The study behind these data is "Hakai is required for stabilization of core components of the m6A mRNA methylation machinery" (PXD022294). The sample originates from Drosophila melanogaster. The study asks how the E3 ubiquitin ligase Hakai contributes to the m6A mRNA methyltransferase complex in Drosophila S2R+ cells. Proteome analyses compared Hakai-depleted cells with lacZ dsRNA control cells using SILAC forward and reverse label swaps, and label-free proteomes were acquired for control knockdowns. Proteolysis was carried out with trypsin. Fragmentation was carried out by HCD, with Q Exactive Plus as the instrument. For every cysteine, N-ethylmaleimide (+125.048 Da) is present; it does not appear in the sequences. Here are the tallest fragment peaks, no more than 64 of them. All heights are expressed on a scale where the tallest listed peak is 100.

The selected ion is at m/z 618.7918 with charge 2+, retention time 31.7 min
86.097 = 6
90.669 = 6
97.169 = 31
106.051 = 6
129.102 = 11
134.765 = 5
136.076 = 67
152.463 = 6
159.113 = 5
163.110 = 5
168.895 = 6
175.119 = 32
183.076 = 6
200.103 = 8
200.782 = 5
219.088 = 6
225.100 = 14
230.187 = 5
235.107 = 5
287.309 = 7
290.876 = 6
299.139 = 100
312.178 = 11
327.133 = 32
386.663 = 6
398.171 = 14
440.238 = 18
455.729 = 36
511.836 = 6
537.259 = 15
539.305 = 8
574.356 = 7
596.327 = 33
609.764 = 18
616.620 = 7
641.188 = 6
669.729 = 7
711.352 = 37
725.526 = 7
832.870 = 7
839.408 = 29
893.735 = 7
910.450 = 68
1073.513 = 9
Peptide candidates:
- YYAQDGVQHR (prob. 99%)
PTMs: none; Matched intensity: 71%; Bonds covered: 9 of 9; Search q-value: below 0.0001; Protein: Protein ELYS homolog (Elys, Q9VWE6); Protein's organism: Drosophila melanogaster
Peak assignments: imm Y (136.076), y1 (175.119), internal-AQ (200.103), internal-YA (235.107), a2 (299.139), y2 (312.178), b2 (327.133), b3 (398.171), y3 (440.238), y8²⁺ (455.729), y9²⁺ (537.259), y4 (539.305), y5 (596.327), y6 (711.352), y7 (839.408), y8 (910.450), y9 (1073.513)